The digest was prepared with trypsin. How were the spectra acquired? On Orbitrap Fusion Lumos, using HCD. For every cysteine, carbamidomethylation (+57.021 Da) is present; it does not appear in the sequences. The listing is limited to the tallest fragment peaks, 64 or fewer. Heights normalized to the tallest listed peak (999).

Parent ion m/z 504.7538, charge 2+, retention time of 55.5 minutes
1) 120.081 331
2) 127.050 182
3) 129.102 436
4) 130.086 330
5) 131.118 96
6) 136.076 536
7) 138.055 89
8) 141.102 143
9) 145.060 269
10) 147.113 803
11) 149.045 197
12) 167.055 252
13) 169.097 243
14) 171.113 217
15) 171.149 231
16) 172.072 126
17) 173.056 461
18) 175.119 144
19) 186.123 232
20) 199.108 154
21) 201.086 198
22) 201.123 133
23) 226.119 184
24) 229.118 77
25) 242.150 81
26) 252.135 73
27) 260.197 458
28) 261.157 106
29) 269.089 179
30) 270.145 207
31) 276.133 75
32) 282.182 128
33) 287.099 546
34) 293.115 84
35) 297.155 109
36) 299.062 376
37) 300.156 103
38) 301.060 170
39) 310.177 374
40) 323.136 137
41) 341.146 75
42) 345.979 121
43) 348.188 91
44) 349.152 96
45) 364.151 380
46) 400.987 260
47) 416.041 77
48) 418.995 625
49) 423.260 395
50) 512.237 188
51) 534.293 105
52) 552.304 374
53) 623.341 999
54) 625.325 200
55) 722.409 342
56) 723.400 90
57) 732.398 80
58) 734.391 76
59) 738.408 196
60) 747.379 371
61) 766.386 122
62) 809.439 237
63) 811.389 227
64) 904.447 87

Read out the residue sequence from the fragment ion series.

The precursor has m/z 504.7538 and charge 2+, which gives a neutral mass of 1007.493 Da.

From the C-terminus, the y series, with water plus one proton (19.018) as its origin:
y1 147.113: +128.095 = K
y2 260.197: +113.084 = L/I
y3 423.260: +163.063 = Y
y4 552.304: +129.044 = E
y5 623.341: +71.037 = A
y6 722.409: +99.068 = V
What is left from the last y ion to MH+: 286.09 = an unassigned stretch

b series, read from the N-terminus, starting from a proton (1.007):
b2 173.056: +172.049 = perhaps D + G (order unknown)
b3 287.099: +114.043 = N

Putting the steps together: {172.049}NVAEYLK. This is not a full sequence. L = Leu or Ile.

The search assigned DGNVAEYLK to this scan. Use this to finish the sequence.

Gap 172.049 -> DG (172.048)
Total: 1007.492 Da calculated, 1007.493 Da from the precursor.

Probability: 99%
Labelled peaks: y(5) 623.341; y(1) 147.113; b(3) 287.099; immonium Y 136.076; b(2) 173.056; y(2) 260.197; y(1)-H2O 129.102; y(3) 423.260; AEY internal 364.151; y(4) 552.304; y(6) 722.409; y(1)-NH3 130.086; a(2) 145.060; b(3)-H2O 269.089; y(4)-H2O 534.293; VAE internal 300.156